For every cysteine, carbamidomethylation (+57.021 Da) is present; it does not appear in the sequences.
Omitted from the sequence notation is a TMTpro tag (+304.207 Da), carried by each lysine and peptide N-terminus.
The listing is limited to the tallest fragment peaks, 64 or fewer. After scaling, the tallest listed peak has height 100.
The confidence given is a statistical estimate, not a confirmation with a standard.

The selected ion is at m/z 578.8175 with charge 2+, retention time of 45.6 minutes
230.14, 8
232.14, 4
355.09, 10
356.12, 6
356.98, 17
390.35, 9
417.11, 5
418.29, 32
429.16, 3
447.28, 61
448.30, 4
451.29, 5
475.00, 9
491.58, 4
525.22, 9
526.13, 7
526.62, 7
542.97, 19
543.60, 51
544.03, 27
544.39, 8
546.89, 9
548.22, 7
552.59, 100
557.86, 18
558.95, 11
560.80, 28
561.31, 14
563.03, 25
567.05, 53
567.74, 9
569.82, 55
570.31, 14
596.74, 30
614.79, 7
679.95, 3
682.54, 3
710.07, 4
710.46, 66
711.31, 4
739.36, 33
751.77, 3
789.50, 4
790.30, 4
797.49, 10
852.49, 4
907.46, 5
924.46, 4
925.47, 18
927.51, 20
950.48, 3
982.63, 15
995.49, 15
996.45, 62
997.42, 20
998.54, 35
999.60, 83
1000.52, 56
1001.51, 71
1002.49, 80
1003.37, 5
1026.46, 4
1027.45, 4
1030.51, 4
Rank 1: LYESQGR
Estimated confidence: very strong
Runners-up: -
Precursor error: -0.4 ppm
Share of listed intensity explained: 24%
Source protein: alpha-mannosidase (KY5_6388c, A0A291QIR7)
Location: 960-966
Neutral mass: 1155.620 Da
Order not shown by the fragments: Y2-E3
Peaks accounted for: 232.14 (y2); 390.35 (a1); 418.29 (b1); 429.16 (y4-H2O); 447.28 (y4); 448.30 (y4 13C); 569.82 (precursor-H2O²⁺); 682.54 (a3); 710.46 (b3); 711.31 (b3 13C); 739.36 (y6); 797.49 (b4); 907.46 (b5-H2O); 925.47 (b5); 982.63 (b6)

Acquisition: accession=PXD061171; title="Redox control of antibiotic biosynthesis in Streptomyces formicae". In terms of species, the sample is from Streptomyces formicae. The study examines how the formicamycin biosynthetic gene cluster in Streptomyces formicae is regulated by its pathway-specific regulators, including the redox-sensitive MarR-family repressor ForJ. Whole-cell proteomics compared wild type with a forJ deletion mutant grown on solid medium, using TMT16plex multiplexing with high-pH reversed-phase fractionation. The sample: material: whole-cell biomass; medium: SFM agar; time: 5 days growth. Peptides were generated by digestion with trypsin. The instrument in this experiment was Orbitrap Eclipse; ions were fragmented by CID. Fragments were measured at unit resolution, so match them within 0.5 m/z.